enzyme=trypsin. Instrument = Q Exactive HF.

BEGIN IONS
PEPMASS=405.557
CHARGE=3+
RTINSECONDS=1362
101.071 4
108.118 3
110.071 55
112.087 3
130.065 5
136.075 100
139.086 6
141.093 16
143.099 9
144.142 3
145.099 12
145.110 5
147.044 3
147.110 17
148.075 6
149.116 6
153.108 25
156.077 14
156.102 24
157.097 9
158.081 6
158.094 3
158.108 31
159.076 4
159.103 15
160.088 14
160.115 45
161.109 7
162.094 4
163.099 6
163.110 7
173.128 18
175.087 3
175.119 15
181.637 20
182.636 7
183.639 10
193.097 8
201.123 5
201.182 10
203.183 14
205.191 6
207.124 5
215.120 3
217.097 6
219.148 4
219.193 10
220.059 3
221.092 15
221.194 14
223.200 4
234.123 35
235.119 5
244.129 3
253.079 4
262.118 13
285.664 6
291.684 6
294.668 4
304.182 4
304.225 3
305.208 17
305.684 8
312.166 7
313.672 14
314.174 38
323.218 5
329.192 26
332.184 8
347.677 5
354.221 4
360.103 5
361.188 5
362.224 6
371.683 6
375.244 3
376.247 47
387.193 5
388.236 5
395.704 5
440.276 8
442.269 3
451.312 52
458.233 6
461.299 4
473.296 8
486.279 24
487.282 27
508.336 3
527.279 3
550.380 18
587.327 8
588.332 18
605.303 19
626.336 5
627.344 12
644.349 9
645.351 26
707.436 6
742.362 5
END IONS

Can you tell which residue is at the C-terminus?
The residue is arginine (R).

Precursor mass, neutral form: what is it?
Neutral mass: 1213.649 Da; formula: (m/z − 1.00728) × 3.

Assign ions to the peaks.
- y1 +R, 175.12
- y3 +PG, 329.19
- y4 +E, 458.23
- y5 +F, 605.30
- y6 +H, 742.36
- y6 2+, 371.68
- b1 +(itraq8)-A, 376.25
- b2 +P, 473.30
- b3 2+ +H, 305.68
- y1-NH3, 158.09
- y3-NH3, 312.17
- Imm-H, 110.07
- Imm-R-NH3, 112.09

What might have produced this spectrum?
(itraq8)-APHFEPGR (0.98)

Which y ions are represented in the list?
y1, y3, y4, y5 and y6.

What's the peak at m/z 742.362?
At m/z 742.362: y6, corresponding to the last 6 residues (HFEPGR), charge 1+.

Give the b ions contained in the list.
b1, b2 and b3.